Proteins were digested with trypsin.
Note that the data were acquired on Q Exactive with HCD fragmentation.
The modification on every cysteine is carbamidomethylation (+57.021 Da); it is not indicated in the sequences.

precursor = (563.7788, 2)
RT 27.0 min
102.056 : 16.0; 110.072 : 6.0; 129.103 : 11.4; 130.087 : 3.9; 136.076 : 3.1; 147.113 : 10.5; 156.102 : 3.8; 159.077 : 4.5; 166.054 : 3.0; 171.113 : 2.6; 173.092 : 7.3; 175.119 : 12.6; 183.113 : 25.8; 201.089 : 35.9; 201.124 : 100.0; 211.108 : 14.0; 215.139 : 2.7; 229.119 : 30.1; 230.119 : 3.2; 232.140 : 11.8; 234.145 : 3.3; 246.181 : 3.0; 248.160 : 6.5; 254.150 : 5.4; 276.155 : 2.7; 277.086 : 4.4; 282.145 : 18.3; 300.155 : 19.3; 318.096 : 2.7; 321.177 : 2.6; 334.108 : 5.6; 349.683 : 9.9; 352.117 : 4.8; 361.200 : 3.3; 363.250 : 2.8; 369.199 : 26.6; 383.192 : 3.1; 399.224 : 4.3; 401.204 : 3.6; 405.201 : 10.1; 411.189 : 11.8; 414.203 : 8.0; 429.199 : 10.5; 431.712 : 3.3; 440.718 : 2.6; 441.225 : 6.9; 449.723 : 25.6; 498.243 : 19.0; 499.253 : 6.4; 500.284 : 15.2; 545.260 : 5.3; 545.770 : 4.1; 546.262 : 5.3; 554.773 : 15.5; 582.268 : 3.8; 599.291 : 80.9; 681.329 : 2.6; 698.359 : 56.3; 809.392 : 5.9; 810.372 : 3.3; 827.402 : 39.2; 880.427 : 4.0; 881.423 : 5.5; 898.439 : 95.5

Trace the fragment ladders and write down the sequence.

From precursor m/z 563.7788 and charge 2+, the neutral mass comes to 1125.543 Da.

y ions read from the C-terminal end; the starting point is water plus a proton (19.018):
y1 175.119: +156.101 = R
y2 232.140: +57.021 = G
y3 369.199: +137.059 = H
y4 498.243: +129.044 = E
y5 599.291: +101.048 = T
y6 698.359: +99.068 = V
y7 827.402: +129.043 = E
y8 898.439: +71.037 = A
From the final y ion to the full peptide (MH+): 228.11 = a gap consistent with D + L/I, or E + V, or M + P

b ladder, starting at 1.007 for a proton, read from the N-terminus:
b2 229.119: +228.112 = a gap consistent with D + L/I, or E + V, or M + P
b3 300.155: +71.036 = A
b4 429.199: +129.044 = E

That gives <gap 228.112>AEVTEHGR; these steps do not settle the rest.

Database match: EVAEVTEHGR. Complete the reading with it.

- EV: calculated 228.111, observed 228.112
Whole peptide: calculated 1125.541 Da, measured 1125.543.

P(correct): 99%
Fragment assignments: 102.056 [a1], 110.072 [imm(H)], 171.113 [internal VA], 173.092 [internal AE-CO], 175.119 [y1], 201.089 [internal AE], 201.124 [a2], 211.108 [b2-H2O], 229.119 [b2], 232.140 [y2], 282.145 [b3-H2O], 300.155 [b3], 349.683 [y6(2+)], 369.199 [y3], 399.224 [internal VAEV], 401.204 [a4], 405.201 [y7-H2O(2+)], 411.189 [b4-H2O], 414.203 [y7(2+)], 429.199 [b4], 440.718 [y8-H2O(2+)], 449.723 [y8(2+)], 498.243 [y4], 499.253 [y9(2+)], 554.773 [p-H2O(2+)], 582.268 [y5-NH3], 599.291 [y5], 681.329 [y6-NH3], 698.359 [y6], 809.392 [y7-H2O], 810.372 [y7-NH3], 827.402 [y7], 880.427 [y8-H2O], 898.439 [y8]